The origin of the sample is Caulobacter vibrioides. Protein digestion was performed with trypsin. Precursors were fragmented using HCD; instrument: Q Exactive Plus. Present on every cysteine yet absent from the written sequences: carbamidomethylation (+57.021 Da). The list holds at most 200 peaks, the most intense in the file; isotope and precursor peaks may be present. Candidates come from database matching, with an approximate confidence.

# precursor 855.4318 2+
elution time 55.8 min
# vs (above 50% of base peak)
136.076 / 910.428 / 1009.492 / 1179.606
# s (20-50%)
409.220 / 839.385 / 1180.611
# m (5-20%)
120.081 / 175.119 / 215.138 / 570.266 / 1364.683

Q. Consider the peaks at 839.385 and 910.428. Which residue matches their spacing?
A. The spacing of 71.043 matches alanine (A), whose residue mass is 71.037.

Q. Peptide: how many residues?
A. It contains 17 residues.

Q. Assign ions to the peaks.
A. 175.119 -> y1 +R | 409.220 -> y3 +YA | 839.385 -> y7 | 910.428 -> y8 +A | 1009.492 -> y9 +V | 1179.606 -> y11 +GL | 1364.683 -> y14 +GGA | 215.138 -> b2 +LT | 570.266 -> b7-H2O | 136.076 -> immonium Y | 1180.611 -> y11 M+1

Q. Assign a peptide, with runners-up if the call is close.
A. LTMGGAGLVASIDDYAR, high

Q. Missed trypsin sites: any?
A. No, none.